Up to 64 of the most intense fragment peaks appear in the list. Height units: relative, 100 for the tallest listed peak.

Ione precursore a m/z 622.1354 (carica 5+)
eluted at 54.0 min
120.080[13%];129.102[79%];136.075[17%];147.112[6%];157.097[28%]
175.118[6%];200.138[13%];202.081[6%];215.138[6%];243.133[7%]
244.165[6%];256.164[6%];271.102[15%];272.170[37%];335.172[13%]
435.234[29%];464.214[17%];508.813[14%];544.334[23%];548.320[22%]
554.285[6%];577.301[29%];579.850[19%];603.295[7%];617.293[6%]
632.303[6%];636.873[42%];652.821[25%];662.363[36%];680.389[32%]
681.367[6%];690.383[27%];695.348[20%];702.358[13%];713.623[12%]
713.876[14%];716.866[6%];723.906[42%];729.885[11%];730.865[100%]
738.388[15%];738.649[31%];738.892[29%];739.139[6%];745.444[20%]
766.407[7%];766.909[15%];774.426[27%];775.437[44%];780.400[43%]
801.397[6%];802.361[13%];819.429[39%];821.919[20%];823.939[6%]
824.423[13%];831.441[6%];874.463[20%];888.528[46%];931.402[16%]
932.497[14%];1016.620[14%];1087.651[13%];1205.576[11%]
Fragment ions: imm(F) at 120.080; a2 at 129.102; imm(Y) at 136.075; b2 at 157.097; y1 at 175.118; internal AK at 200.138; internal SN at 202.081; b3 at 256.164; y2 at 272.170; y3 at 435.234; y8^2+ at 508.813; y9^2+ at 544.334; y4 at 548.320; b16^3+ at 554.285; y10^2+ at 579.850; y11^2+ at 636.873; y5 at 662.363; y12^2+ at 680.389; b13^2+ at 695.348; y13^2+ at 723.906; b14^2+ at 730.865; y14^2+ at 774.426; y6 at 775.437; b15^2+ at 780.400; b16-H2O^2+ at 821.919; y7 at 888.528; y8 at 1016.620; y9 at 1087.651
Ranking:
1. GVVGGKMDENRFVAVTSSNAAKLLNLYPR 99%
Formula: C136H224N40O41S; Error: +0.4 ppm; Matched intensity: 61%; Backbone bonds with an ion: 18 of 28; Protein match: Dihydropyrimidinase-related protein 5 (DPYSL5, Q9BPU6); Measured neutral mass: 3105.641 Da

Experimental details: The sample was sourced from Homo sapiens. Protein digestion was performed with trypsin. Ions fragmented via HCD.